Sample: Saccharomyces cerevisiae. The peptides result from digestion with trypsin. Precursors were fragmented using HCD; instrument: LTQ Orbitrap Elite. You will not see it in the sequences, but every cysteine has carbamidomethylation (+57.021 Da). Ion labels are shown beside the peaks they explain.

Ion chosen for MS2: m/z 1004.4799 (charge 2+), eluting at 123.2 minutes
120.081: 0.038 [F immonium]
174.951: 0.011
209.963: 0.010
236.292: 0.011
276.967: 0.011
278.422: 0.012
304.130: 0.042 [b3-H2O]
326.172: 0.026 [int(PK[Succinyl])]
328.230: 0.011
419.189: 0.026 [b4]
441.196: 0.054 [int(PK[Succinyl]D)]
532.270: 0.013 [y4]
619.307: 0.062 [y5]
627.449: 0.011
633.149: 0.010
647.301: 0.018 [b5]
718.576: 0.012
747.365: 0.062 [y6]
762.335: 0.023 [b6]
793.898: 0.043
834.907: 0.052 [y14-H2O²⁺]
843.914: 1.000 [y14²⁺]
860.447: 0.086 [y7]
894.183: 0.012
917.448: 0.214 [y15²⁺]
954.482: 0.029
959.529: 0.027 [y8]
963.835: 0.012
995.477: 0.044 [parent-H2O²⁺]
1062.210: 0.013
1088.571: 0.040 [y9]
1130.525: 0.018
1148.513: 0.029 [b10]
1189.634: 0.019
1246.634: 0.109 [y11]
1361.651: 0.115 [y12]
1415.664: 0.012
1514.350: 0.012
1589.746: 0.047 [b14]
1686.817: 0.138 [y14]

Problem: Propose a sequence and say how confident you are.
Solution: SSFPK[Succinyl]DGTEVLQSIEDR
Probability: 99%

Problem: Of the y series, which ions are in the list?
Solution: y4, y5, y6, y7, y8, y9, y11, y12, y14 and y15.

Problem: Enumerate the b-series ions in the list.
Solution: b4, b5, b6, b10 and b14.